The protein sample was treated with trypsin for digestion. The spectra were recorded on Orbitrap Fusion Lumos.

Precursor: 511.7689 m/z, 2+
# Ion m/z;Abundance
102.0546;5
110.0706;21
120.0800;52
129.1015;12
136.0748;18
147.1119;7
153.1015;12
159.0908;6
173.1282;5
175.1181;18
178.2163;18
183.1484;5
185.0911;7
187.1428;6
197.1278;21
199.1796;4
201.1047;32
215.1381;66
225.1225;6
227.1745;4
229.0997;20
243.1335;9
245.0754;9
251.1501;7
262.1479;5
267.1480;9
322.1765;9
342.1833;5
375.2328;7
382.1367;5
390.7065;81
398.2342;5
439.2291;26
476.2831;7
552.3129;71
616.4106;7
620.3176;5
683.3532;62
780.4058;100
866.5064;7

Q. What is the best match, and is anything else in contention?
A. ELPMLTYR
Match probability: 0.99
Lower-ranked matches: -

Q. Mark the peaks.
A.
ion	m/z
a1	102.05
imm. Y	136.07
y1	175.12
internal-PM-CO	201.10
a2	215.14
b2-H2O	225.12
internal-PM	229.10
b2	243.13
b3-H2O	322.18
y5^2	342.18
y6^2	390.71
y3	439.23
y4	552.31
y5	683.35
y6	780.41